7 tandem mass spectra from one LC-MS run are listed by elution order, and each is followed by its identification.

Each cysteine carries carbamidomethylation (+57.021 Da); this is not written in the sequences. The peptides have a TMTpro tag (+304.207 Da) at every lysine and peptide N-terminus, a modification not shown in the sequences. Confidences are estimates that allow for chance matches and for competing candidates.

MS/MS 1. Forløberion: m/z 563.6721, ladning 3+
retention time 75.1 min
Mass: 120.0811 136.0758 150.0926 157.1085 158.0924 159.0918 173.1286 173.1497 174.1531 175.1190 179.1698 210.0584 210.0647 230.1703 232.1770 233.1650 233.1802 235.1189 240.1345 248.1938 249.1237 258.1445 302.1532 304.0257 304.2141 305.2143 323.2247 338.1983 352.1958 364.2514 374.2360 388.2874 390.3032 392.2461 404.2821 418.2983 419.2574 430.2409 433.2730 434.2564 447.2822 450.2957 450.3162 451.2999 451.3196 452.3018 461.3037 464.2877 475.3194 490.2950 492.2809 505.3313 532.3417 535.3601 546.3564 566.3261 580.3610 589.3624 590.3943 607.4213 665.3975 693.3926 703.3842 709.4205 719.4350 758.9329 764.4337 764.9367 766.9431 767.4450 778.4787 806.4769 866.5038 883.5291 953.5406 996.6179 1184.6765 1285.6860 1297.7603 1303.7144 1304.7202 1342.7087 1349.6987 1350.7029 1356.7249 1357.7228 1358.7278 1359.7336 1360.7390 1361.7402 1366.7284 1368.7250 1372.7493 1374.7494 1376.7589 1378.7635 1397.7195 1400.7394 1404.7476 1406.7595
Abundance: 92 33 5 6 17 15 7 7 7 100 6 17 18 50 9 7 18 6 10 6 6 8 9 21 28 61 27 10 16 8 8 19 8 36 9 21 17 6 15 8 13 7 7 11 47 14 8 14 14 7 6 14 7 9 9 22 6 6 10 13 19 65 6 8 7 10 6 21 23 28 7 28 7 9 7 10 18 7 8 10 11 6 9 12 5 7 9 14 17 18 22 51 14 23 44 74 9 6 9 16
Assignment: SLGMIFEKR
Confidence: almost certain
Not ruled out: none close
Chemical formula: C64[13C]14H131N15[15N]4O19S
Calculated monoisotopic mass: 1687.9940 Da
Explained intensity: 35%
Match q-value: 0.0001
Species: Rattus norvegicus
Peaks accounted for:
| m/z | ion |
|---|---|
| 120.0811 | F immonium |
| 157.1085 | y1-H2O |
| 158.0924 | y1-NH3 |
| 175.1190 | y1 |
| 302.1532 | int LGM |
| 304.2141 | y2++ |
| 305.2143 | cleaved tag |
| 364.2514 | a1 |
| 392.2461 | b1 |
| 490.2950 | y5-NH3++ |
| 505.3313 | b2 |
| 590.3943 | y2-NH3 |
| 607.4213 | y2 |
| 665.3975 | a4 |
| 693.3926 | b4 |
| 709.4205 | int FEK |
| 719.4350 | y3-NH3 |
| 778.4787 | a5 |
| 806.4769 | b5 |
| 866.5038 | y4-NH3 |
| 883.5291 | y4 |
| 953.5406 | b6 |
| 996.6179 | y5 |
| 1184.6765 | y7 |
| 1297.7603 | y8 |

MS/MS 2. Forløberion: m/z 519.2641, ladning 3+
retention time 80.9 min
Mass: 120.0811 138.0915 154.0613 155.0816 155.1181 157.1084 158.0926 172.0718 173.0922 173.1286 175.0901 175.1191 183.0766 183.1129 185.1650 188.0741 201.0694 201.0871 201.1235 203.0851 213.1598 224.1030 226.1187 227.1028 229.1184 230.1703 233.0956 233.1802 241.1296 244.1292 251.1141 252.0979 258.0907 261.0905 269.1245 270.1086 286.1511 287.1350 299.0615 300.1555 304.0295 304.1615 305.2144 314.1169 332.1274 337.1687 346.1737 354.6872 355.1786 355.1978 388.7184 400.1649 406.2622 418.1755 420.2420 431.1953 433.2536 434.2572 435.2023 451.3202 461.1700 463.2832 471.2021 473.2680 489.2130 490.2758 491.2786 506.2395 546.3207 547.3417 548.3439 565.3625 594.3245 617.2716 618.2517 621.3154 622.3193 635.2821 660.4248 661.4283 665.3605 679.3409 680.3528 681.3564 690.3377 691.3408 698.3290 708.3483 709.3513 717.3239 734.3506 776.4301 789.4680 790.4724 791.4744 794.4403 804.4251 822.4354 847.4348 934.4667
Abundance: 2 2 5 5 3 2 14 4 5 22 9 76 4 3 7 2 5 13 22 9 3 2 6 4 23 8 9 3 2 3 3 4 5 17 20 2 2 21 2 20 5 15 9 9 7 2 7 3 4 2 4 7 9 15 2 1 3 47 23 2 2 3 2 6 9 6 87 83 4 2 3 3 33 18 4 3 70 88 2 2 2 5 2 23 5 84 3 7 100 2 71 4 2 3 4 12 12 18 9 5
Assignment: EGMSIVEAMER
Confidence: almost certain
Not ruled out: none close
Chemical formula: C58[13C]7H111N15[15N]2O22S2
Calculated monoisotopic mass: 1554.7707 Da
Explained intensity: 85%
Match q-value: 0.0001
Peaks accounted for:
| m/z | ion |
|---|---|
| 157.1084 | y1-H2O |
| 158.0926 | y1-NH3 |
| 173.0922 | int EA-CO |
| 173.1286 | int SI-CO |
| 175.0901 | int AM-CO |
| 175.1191 | y1 |
| 183.0766 | int EA-H2O |
| 183.1129 | int SI-H2O |
| 185.1650 | int IV-CO |
| 201.0871 | int EA |
| 201.1235 | int SI |
| 203.0851 | int AM |
| 213.1598 | int IV |
| 229.1184 | int VE |
| 233.0956 | int ME-CO |
| 261.0905 | int ME |
| 286.1511 | y2-H2O |
| 287.1350 | y2-NH3 |
| 300.1555 | int VEA |
| 304.1615 | y2 |
| 305.2144 | cleaved tag |
| 314.1169 | int EAM-H2O |
| 332.1274 | int EAM |
| 406.2622 | a1 |
| 418.1755 | y3-NH3 |
| 431.1953 | int VEAM |
| 434.2572 | b1 |
| 435.2023 | y3 |
| 461.1700 | int EAME |
| 463.2832 | a2 |
| 473.2680 | b2-H2O |
| 489.2130 | y4-NH3 |
| 491.2786 | b2 |
| 506.2395 | y4 |
| 594.3245 | a3 |
| 617.2716 | y5-H2O |
| 618.2517 | y5-NH3 |
| 622.3193 | b3 |
| 635.2821 | y5 |
| 681.3564 | a4 |
| 691.3408 | b4-H2O |
| 709.3513 | b4 |
| 717.3239 | y6-NH3 |
| 734.3506 | y6 |
| 794.4403 | a5 |
| 804.4251 | b5-H2O |
| 822.4354 | b5 |
| 847.4348 | y7 |
| 934.4667 | y8 |

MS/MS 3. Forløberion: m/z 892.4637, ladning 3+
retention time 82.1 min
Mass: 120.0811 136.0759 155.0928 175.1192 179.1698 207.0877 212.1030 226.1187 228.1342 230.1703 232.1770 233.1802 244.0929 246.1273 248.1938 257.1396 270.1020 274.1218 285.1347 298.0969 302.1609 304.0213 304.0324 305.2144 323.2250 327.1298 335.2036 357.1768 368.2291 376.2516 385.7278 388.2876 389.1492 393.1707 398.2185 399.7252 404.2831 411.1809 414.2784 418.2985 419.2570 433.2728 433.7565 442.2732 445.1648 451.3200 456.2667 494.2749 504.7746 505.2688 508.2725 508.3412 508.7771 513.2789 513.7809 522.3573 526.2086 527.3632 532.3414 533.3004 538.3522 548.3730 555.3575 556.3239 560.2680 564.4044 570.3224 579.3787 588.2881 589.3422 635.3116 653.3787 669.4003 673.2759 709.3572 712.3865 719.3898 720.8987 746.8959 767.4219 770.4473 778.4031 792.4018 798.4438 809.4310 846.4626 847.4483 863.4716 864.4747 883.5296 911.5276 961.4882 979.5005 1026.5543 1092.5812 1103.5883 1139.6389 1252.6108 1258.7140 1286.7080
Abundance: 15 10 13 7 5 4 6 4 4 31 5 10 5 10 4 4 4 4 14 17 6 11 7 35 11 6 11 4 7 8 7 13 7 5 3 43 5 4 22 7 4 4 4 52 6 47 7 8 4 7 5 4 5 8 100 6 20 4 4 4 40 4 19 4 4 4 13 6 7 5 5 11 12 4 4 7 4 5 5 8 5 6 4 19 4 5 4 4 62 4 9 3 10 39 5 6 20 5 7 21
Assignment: HLNEIDLFHCIDPNDSK
Confidence: almost certain
Not ruled out: none close
Chemical formula: C105[13C]14H185N27[15N]4O36S
Calculated monoisotopic mass: 2674.3670 Da
Explained intensity: 72%
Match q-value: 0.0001
Species: Rattus norvegicus
Peaks accounted for:
| m/z | ion |
|---|---|
| 120.0811 | F immonium |
| 212.1030 | int PN |
| 228.1342 | int LN |
| 244.0929 | int NE |
| 246.1273 | int CI-CO |
| 257.1396 | int FH-CO |
| 270.1020 | int HC-CO |
| 274.1218 | int CI |
| 285.1347 | int FH |
| 298.0969 | int HC |
| 305.2144 | cleaved tag |
| 327.1298 | int DPN |
| 335.2036 | b3++ |
| 357.1768 | int LNE |
| 389.1492 | int CID |
| 398.2185 | int LFH |
| 399.7252 | b4++ |
| 411.1809 | int HCI |
| 414.2784 | a1 |
| 442.2732 | b1 |
| 445.1648 | int FHC |
| 451.3200 | y1 |
| 456.2667 | b5++ |
| 504.7746 | b6-H2O++ |
| 505.2688 | b6-NH3++ |
| 513.7809 | b6++ |
| 526.2086 | int HCID |
| 527.3632 | a2 |
| 538.3522 | y2 |
| 555.3575 | b2 |
| 570.3224 | b7++ |
| 653.3787 | y3 |
| 669.4003 | b3 |
| 712.3865 | b9++ |
| 767.4219 | y4 |
| 770.4473 | a4 |
| 792.4018 | b10++ |
| 798.4438 | b4 |
| 846.4626 | y5-H2O |
| 847.4483 | y5-NH3 |
| 864.4747 | y5 |
| 883.5296 | a5 |
| 911.5276 | b5 |
| 961.4882 | y6-H2O |
| 979.5005 | y6 |
| 1026.5543 | b6 |
| 1092.5812 | y7 |
| 1139.6389 | b7 |
| 1252.6108 | y8 |
| 1258.7140 | a8 |
| 1286.7080 | b8 |

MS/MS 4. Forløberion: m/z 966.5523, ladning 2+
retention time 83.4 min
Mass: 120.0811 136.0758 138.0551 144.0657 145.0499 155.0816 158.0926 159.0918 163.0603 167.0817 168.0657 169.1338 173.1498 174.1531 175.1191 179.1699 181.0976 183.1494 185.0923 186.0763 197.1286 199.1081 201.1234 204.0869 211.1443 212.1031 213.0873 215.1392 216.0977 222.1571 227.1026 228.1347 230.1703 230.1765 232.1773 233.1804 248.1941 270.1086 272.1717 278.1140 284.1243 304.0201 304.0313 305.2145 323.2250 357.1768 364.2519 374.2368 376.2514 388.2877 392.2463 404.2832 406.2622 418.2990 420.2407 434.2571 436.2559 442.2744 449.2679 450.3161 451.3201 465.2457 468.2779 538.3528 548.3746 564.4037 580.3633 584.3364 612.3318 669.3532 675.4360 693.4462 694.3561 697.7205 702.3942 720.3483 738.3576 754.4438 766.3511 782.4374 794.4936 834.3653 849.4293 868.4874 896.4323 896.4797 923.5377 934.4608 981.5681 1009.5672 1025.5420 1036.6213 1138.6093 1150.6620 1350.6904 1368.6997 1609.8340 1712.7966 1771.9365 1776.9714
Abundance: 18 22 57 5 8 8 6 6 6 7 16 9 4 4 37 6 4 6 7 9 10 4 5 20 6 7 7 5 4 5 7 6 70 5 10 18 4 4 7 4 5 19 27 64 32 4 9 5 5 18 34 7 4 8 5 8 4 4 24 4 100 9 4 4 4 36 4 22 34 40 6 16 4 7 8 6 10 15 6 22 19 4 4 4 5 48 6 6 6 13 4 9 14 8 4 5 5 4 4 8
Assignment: SGYGLNLETELK
Confidence: almost certain
Not ruled out: none close
Chemical formula: C74[13C]14H144N16[15N]4O27
Calculated monoisotopic mass: 1931.0861 Da
Explained intensity: 46%
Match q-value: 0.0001
Peaks accounted for:
| m/z | ion |
|---|---|
| 136.0758 | Y immonium |
| 278.1140 | int GYG |
| 305.2145 | cleaved tag |
| 357.1768 | int NLE |
| 364.2519 | a1 |
| 392.2463 | b1 |
| 449.2679 | b2 |
| 451.3201 | y1 |
| 564.4037 | y2 |
| 584.3364 | a3 |
| 612.3318 | b3 |
| 669.3532 | b4 |
| 675.4360 | y3-H2O |
| 693.4462 | y3 |
| 754.4438 | a5 |
| 782.4374 | b5 |
| 794.4936 | y4 |
| 868.4874 | a6 |
| 896.4797 | b6 |
| 923.5377 | y5 |
| 981.5681 | a7 |
| 1009.5672 | b7 |
| 1036.6213 | y6 |
| 1138.6093 | b8 |
| 1150.6620 | y7 |
| 1350.6904 | b10-H2O |
| 1368.6997 | b10 |

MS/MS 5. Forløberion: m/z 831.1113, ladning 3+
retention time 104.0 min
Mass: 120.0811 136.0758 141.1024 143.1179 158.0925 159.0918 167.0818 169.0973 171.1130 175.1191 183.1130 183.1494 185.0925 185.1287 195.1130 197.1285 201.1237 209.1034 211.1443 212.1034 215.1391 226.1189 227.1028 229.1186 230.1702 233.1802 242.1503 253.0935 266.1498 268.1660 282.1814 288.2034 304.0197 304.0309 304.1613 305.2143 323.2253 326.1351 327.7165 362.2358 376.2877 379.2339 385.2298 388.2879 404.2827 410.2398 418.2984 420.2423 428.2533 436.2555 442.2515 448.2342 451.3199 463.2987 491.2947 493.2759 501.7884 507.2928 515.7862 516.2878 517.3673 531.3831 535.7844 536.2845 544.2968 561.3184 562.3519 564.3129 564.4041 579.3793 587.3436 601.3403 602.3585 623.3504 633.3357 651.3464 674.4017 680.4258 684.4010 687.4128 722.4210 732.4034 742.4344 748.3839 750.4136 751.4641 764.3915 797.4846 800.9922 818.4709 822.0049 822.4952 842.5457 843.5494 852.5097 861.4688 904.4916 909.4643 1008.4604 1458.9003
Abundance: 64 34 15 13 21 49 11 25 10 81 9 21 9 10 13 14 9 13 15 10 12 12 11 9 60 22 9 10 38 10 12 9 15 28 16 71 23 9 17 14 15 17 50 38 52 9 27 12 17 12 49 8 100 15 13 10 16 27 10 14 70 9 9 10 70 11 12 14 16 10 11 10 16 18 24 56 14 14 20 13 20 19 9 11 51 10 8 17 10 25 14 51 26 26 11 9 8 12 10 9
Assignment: WGTDEDKFTEILCLR
Confidence: almost certain
Not ruled out: none close
Chemical formula: C99[13C]14H177N23[15N]4O33S
Calculated monoisotopic mass: 2490.3074 Da
Explained intensity: 22%
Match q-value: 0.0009
Species: Rattus norvegicus
Peaks accounted for:
| m/z | ion |
|---|---|
| 120.0811 | F immonium |
| 158.0925 | y1-NH3 |
| 159.0918 | W immonium |
| 175.1191 | y1 |
| 288.2034 | y2 |
| 305.2143 | cleaved tag |
| 448.2342 | y3 |
| 463.2987 | a1 |
| 491.2947 | b1 |
| 544.2968 | y4-NH3 |
| 561.3184 | y4 |
| 674.4017 | y5 |
| 742.4344 | y9++ |
| 764.3915 | b4 |
| 904.4916 | y7 |
| 909.4643 | b10++ |
| 1008.4604 | b6 |

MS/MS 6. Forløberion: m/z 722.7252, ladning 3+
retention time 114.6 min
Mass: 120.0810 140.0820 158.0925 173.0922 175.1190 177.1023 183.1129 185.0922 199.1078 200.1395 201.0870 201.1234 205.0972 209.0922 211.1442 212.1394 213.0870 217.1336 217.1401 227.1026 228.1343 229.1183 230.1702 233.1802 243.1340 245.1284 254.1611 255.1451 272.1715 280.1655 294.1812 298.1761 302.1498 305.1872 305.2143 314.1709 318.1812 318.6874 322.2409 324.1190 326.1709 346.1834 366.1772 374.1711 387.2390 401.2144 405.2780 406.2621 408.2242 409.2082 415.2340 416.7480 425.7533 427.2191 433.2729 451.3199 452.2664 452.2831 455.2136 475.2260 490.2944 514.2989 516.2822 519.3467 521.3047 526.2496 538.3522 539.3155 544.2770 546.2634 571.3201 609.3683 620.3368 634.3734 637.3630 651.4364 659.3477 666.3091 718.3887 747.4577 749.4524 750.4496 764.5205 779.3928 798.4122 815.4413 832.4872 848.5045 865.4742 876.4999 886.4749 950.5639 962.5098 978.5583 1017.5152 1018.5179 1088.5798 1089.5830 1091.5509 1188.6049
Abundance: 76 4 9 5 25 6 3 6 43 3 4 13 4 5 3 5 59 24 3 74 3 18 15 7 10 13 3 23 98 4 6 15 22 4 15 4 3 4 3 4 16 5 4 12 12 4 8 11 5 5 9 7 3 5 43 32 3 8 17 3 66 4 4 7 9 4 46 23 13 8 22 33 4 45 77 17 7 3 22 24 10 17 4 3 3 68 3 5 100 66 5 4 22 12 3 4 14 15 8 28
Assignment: QGFIDLPEFPFGLEPR
Confidence: almost certain
Not ruled out: none close
Chemical formula: C97[13C]7H153N21[15N]2O27
Calculated monoisotopic mass: 2165.1482 Da
Explained intensity: 65%
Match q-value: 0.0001
Peaks accounted for:
| m/z | ion |
|---|---|
| 120.0810 | F immonium |
| 158.0925 | y1-NH3 |
| 175.1190 | y1 |
| 177.1023 | int GF-CO |
| 199.1078 | int PE-CO |
| 201.1234 | int ID-CO |
| 205.0972 | int GF |
| 209.0922 | int PE-H2O |
| 211.1442 | int LP |
| 217.1336 | int FP-CO |
| 227.1026 | int PE |
| 229.1183 | int ID |
| 243.1340 | int LE |
| 245.1284 | int FP |
| 254.1611 | y2-H2O |
| 255.1451 | y2-NH3 |
| 272.1715 | y2 |
| 302.1498 | int PFG |
| 305.2143 | cleaved tag |
| 318.1812 | int GFI |
| 326.1709 | int DLP |
| 374.1711 | int PEF |
| 401.2144 | y3 |
| 405.2780 | a1 |
| 408.2242 | y7++ |
| 415.2340 | int PFGL |
| 433.2729 | b1 |
| 455.2136 | int DLPE |
| 490.2944 | b2 |
| 514.2989 | y4 |
| 544.2770 | int PFGLE |
| 571.3201 | y5 |
| 609.3683 | a3 |
| 620.3368 | b3-NH3 |
| 637.3630 | b3 |
| 718.3887 | y6 |
| 750.4496 | b4 |
| 798.4122 | y7-NH3 |
| 815.4413 | y7 |
| 865.4742 | b5 |
| 950.5639 | a6 |
| 962.5098 | y8 |
| 978.5583 | b6 |
| 1091.5509 | y9 |
| 1188.6049 | y10 |
Further peaks fit a co-eluting peptide: TIDIEPDIEALLSK (3+, m/z 722.43): y1 451.3199, b2 519.3467, y2 538.3522, b3 634.3734, y3 651.4364, b4 747.4577, y4 764.5205, b5 876.4999, b7 1088.5798

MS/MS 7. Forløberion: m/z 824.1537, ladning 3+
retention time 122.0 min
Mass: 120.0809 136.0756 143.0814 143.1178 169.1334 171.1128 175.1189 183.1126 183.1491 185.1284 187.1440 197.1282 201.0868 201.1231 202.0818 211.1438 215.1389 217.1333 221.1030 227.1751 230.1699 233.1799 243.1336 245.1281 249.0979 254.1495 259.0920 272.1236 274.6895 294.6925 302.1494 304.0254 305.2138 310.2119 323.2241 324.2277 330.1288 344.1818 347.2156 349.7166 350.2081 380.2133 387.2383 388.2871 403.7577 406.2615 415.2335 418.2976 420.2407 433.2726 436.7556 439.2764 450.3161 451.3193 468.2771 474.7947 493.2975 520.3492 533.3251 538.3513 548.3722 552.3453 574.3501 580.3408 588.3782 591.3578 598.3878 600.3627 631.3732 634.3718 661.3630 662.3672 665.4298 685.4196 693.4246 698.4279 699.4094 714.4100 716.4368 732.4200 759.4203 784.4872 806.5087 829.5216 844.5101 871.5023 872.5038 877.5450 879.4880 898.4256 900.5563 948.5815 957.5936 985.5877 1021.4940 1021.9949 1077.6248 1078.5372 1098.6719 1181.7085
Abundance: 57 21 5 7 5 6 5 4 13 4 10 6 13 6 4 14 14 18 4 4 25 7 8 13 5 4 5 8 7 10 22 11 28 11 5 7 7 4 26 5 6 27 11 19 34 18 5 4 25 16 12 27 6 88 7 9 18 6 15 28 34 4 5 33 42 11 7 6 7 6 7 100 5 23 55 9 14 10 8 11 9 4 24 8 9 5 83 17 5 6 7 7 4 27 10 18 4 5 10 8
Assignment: DLEPLILTIEEAIQHK
Confidence: almost certain
Not ruled out: none close
Chemical formula: C100[13C]14H190N22[15N]4O33
Calculated monoisotopic mass: 2469.4340 Da
Explained intensity: 36%
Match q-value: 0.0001
Species: Rattus norvegicus
Peaks accounted for:
| m/z | ion |
|---|---|
| 294.6925 | y2++ |
| 305.2138 | cleaved tag |
| 324.2277 | int PLI |
| 330.1288 | int EEA |
| 344.1818 | int TIE |
| 350.2081 | y3-NH3++ |
| 420.2407 | b1 |
| 451.3193 | y1 |
| 533.3251 | b2 |
| 588.3782 | y2 |
| 634.3718 | a3 |
| 662.3672 | b3 |
| 698.4279 | y3-H2O |
| 699.4094 | y3-NH3 |
| 716.4368 | y3 |
| 759.4203 | b4 |
| 829.5216 | y4 |
| 844.5101 | a5 |
| 872.5038 | b5 |
| 900.5563 | y5 |
| 957.5936 | a6 |
| 985.5877 | b6 |
| 1098.6719 | b7 |
| 1181.7085 | b8-H2O |

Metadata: Organism(s): Rattus norvegicus. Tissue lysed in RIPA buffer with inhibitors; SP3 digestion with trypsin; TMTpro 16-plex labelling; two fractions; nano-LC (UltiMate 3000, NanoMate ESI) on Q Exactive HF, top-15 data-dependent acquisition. Recorded for this sample: strain: Wistar (RjHan:WI), male; material: liver; fraction: 2. Digestion of the proteins employed trypsin. Instrument = Q Exactive HF; fragmentation = HCD.